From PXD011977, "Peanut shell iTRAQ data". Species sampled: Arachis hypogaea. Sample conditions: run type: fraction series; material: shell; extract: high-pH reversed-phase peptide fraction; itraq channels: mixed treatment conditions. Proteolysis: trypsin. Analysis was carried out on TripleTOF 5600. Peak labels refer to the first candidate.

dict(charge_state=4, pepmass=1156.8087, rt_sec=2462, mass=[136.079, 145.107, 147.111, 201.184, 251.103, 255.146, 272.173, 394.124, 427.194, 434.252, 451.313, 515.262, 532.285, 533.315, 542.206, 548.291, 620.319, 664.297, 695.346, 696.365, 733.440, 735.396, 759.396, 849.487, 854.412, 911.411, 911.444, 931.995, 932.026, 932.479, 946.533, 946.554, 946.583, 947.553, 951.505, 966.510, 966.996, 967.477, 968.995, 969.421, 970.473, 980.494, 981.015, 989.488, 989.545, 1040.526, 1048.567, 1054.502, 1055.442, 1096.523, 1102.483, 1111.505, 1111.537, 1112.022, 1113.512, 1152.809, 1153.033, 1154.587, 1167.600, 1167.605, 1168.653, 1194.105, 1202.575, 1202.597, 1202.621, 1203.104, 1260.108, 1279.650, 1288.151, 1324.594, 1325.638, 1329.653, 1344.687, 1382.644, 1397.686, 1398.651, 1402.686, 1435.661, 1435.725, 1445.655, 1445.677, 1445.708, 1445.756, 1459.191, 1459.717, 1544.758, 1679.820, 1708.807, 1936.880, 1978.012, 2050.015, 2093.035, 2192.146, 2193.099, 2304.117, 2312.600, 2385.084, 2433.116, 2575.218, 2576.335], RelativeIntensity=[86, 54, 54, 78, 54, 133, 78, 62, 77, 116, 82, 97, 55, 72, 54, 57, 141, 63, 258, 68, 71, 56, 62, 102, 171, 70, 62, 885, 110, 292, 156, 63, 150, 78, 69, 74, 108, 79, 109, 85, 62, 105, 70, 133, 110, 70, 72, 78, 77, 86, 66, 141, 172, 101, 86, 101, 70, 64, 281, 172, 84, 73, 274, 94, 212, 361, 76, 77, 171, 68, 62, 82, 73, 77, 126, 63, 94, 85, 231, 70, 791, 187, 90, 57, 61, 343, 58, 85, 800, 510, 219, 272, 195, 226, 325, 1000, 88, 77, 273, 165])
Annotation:
y2-NH3: 255.146
y2: 272.173
internal DYD: 394.124
b1: 434.252
y4-NH3: 515.262
y4: 532.285
internal PDVDN(deam): 542.206
b3: 620.319
y5: 695.346
b4-NH3: 759.396
b11^2: 854.412
y7: 911.411
b12^2: 911.444
y17^2: 931.995
y18-H2O^2: 980.494
y18^2: 989.488
b7: 1167.600
y22^2: 1202.597
y24^2: 1288.151
y25^2: 1344.687
y13: 1435.725
b9: 1445.677
y27^2: 1459.191
b10: 1544.758
b13: 1936.880
y18: 1978.012
y19: 2093.035
parent^2: 2312.600
b18: 2433.116
y24: 2575.218
Interpretation: (itraq8)-EADRIYDYDVYNDLGNPDVDN(deam)SLARPILGGSSEYPYPR
Estimated confidence: 80%
Also possible: (itraq8)-EADRIYDYDVYNDLGN(deam)PDVDNSLARPILGGSSEYPYPR (5%); (itraq8)-EADRIYDYDVYNDLGNPDVDNSLARPILGGSSEYPYPR isolated at M+1 (5%)
Precursor neutral mass: 4623.206 Da